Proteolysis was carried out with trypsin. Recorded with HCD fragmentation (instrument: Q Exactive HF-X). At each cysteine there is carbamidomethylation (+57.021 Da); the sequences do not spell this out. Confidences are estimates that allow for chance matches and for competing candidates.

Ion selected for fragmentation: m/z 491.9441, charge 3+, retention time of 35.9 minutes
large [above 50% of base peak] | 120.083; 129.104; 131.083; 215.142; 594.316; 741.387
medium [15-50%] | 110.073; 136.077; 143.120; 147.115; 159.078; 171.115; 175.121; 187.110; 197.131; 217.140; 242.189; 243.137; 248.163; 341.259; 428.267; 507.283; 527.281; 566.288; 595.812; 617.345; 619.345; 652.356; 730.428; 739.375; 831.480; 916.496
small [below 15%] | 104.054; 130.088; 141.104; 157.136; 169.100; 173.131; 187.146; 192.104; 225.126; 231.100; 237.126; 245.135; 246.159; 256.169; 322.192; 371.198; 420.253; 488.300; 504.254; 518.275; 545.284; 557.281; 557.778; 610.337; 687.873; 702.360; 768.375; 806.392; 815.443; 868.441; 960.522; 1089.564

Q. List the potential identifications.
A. VALTEETIEANKR
Confidence: very strong

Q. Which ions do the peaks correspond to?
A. a2 = 143.120 | b2 = 171.115 | y1 = 175.121 | y4 = 488.300 | y9++ = 545.284 | y10++ = 595.812 | y5 = 617.345 | y11++ = 652.356 | y12++ = 687.873 | y6 = 730.428 | y7 = 831.480 | y8 = 960.522 | y9 = 1089.564

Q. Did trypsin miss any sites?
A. 1, on the C-terminal side of K12.

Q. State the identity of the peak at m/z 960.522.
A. You are looking at y8 at m/z 960.522, which corresponds to the last 8 residues (ETIEANKR), charge 1+.